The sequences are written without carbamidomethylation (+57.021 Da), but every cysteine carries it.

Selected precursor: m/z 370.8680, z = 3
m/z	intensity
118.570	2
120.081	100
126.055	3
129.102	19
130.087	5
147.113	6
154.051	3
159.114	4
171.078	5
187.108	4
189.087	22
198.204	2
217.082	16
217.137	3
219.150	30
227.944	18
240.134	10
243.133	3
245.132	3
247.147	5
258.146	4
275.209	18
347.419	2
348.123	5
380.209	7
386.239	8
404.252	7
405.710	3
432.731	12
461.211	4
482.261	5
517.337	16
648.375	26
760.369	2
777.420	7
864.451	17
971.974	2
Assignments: imm F at 120.081 | y1-H2O at 129.102 | y1-NH3 at 130.087 | y1 at 147.113 | VS-CO internal at 159.114 | VS internal at 187.108 | SE-CO internal at 189.087 | SE internal at 217.082 | ML-CO internal at 217.137 | a2 at 219.150 | EK-H2O internal at 240.134 | LE internal at 243.133 | ML internal at 245.132 | b2 at 247.147 | EK internal at 258.146 | y2 at 275.209 | SEM internal at 348.123 | y6-H2O²⁺ at 380.209 | y3-H2O at 386.239 | y3 at 404.252 | y7²⁺ at 432.731 | SEML internal at 461.211 | y8²⁺ at 482.261 | y4 at 517.337 | y5 at 648.375 | y6 at 777.420 | y7 at 864.451
Top hit: FVSEMLEKK, probability 99%
PTMs: none; Calculated mass: 1109.5791 Da; Precursor mass error: +2.8 ppm; Matched intensity: 89%; Bonds covered: 8 of 8

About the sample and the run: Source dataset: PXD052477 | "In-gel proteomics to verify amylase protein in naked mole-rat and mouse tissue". Species listed for the study: Mus musculus and Heterocephalus glaber. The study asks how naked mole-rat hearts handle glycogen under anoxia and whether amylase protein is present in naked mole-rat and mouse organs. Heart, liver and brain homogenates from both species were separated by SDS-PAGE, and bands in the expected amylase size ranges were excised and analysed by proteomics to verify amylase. Conditions of this sample: extract: in-gel tryptic digest. The enzyme used for digestion was trypsin. Which instrument and fragmentation? Orbitrap Exploris 480 and HCD.